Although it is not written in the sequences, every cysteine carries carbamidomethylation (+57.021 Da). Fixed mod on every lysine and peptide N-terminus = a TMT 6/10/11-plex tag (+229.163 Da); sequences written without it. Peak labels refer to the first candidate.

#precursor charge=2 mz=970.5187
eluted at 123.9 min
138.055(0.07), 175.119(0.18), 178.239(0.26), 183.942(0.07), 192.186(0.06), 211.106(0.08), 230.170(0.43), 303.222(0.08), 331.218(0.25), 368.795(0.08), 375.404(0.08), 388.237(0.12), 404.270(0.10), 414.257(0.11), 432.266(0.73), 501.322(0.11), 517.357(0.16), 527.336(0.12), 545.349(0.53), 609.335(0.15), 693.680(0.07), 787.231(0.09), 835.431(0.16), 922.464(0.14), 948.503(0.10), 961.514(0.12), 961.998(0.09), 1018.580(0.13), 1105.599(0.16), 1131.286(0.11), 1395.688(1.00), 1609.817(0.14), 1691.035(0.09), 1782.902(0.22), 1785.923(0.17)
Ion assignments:
y1+: 175.119
y5+: 609.335
y7+: 835.431
y8+: 922.464
y12+: 1395.688
y14+: 1609.817
b1+: 331.218
b2+: 432.266
b3+: 545.349
b7+: 1018.580
b8+: 1105.599
b2-H2O+: 414.257
b3-H2O+: 527.336
a1+: 303.222
a2+: 404.270
a3+: 517.357
p-H2O++: 961.514
p-NH3++: 961.998
intact tag: 230.170
Best hit: TTLPTFQSPEFSVTR (99%)
Chemical formula: C85[13C]4H139N20[15N]O27
Error: -1.3 ppm
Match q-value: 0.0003
Taxon: Felis catus
Precursor neutral mass: 1939.023 Da

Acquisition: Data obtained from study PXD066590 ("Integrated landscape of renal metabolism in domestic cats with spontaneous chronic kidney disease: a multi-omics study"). The sample was taken from Felis catus. Conditions of this sample: material: kidney medulla. Digestion of the proteins employed trypsin. Tandem mass spectra were obtained on Orbitrap Fusion Lumos.